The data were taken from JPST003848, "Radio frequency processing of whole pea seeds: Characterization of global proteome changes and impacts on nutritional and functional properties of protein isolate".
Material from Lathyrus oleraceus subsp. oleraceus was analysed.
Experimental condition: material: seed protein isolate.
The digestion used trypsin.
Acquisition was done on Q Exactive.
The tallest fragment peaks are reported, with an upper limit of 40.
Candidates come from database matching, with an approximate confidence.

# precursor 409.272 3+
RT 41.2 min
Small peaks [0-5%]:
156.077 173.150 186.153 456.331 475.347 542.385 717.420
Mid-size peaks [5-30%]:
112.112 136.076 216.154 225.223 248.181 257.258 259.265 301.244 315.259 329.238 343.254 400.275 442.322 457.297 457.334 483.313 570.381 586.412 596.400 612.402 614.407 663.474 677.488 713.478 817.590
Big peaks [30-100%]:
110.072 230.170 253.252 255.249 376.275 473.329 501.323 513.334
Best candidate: (tmt)-LGTIVHK(tmt) (prob. 0.99)
PTMs: a TMT 6/10/11-plex tag on the N-terminus and a TMT 6/10/11-plex tag on K7
Calculated mass: 1224.7960 Da
Matched intensity: 60%
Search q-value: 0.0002
Observed mass: 1224.794 Da
Identified fragments: 376.275 is y1 | 513.334 is y2 | 612.402 is y3 | 343.254 is b1 | 400.275 is b2 | 501.323 is b3 | 614.407 is b4 | 713.478 is b5 | 483.313 is b3-H2O | 596.400 is b4-H2O | 315.259 is a1 | 473.329 is a3 | 586.412 is a4 | 110.072 is imm. H | 230.170 is cleaved tag